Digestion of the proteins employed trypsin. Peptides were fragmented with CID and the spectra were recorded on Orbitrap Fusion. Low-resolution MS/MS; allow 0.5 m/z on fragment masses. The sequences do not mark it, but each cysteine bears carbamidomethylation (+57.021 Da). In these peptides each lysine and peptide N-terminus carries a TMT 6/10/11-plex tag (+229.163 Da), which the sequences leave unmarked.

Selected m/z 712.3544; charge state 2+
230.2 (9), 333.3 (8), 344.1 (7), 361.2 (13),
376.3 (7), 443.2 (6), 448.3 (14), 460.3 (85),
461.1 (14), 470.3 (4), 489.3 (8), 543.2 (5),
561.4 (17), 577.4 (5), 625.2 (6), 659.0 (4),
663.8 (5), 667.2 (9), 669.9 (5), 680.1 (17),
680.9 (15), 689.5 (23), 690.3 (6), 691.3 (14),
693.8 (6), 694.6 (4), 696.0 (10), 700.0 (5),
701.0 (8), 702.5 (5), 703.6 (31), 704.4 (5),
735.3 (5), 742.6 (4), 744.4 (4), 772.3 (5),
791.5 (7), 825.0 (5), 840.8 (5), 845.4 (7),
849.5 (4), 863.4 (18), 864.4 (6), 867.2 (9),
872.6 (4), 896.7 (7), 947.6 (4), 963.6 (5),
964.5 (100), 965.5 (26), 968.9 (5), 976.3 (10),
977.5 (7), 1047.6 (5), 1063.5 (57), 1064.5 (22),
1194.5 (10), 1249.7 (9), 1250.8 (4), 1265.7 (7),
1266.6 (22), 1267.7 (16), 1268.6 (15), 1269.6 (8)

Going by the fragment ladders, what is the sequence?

The precursor at m/z 712.3544 with charge 2+ has a neutral mass of 1422.694 Da.

y ions: C-terminus first, starting mass water plus a proton (19.018):
y ion 460.3: +441.3 = a gap, left open
y ion 735.3: +275.0 = tentatively C(+57.02) + D, or F + Q, or M(+15.99) + Q, order unknown
y ion 863.4: +128.1 = Q
y ion 1063.5: +200.1 = tentatively A + E, or L/I + S, or T + V, order unknown
From the last y ion up to MH+: 360.2 = M with the terminal +229.16

b series | from N-terminus | start H+ (1.007):
b2 448.3: +447.3 = tentatively A + F, or A + M(+15.99), or M + S, after taking off the terminal +229.16, order unknown
b3 561.4: +113.1 = L/I
b4 689.5: +128.1 = Q
b5 849.5: +160.0 = C(+57.02)
b6 964.5: +115.0 = D
b8 1249.7: +285.2 = tentatively E + R, or V + W, order unknown
From the end of the b ladder to the whole peptide (MH+, less water): 156.0 = R

Joining the ladders at b 448.3 and y 1063.5: 87.1 = S

Partial sequence: MSLQCD[gap 285.2]R. L is written for L/I.

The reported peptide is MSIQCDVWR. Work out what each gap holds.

285.2 Da is VW, whose residues add up to 285.148.
Calculated mass 1422.695 Da; observed 1422.694 Da.

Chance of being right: 0.99
Explained peaks:
460.3 y3
735.3 y5
863.4 y6
1063.5 y8
448.3 b2
561.4 b3
689.5 b4
849.5 b5
964.5 b6
1249.7 b8
344.1 y2-NH3
443.2 y3-NH3
845.4 y6-H2O
543.2 b3-H2O
333.3 a1
361.2 y2 or b1
703.6 precursor-H2O²⁺
461.1 y3 M+1
864.4 y6 M+1
965.5 b6 M+1
1064.5 y8 M+1
1250.8 b8 M+1